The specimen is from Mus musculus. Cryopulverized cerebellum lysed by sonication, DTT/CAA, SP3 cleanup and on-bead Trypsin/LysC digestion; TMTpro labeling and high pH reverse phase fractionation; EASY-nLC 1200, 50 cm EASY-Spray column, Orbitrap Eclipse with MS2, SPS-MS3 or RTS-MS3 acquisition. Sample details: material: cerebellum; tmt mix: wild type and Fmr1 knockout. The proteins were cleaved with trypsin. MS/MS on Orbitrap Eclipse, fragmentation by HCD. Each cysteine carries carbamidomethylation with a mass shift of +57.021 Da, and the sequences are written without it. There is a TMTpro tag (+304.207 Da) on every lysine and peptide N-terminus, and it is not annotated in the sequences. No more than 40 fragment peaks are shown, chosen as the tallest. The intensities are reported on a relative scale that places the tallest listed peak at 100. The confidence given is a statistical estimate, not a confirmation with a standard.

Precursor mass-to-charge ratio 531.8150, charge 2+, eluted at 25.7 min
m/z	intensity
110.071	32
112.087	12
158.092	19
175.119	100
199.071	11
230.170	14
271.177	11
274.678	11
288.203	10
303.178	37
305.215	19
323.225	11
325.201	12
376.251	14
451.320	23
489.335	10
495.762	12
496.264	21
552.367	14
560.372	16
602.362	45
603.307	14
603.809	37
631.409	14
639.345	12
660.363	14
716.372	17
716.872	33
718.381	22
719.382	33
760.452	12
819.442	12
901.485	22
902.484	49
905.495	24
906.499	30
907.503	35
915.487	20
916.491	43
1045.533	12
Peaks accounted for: y1 = 175.119 | y2 = 303.178 | b1 = 376.251 | b2 = 489.335 | b3 = 560.372 | b4 = 631.409 | b5 = 760.452 | y1-17 = 158.092 | R-17 immonium = 112.087 | whole tag = 305.215
Ranked matches: {"AIAAEQR": "99%"}
Modified residues: only the fixed ones; Chemical formula: C39[13C]7H80N12[15N]2O14; Precursor mass error: +0.0 ppm; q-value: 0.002; Protein match: Chromodomain-helicase-DNA-binding protein 7 (Chd7, A2AJK6); Position in protein: 1818-1824; Taxon: Mus musculus; Precursor neutral mass: 1061.615 Da; Residues whose order the peaks leave open: none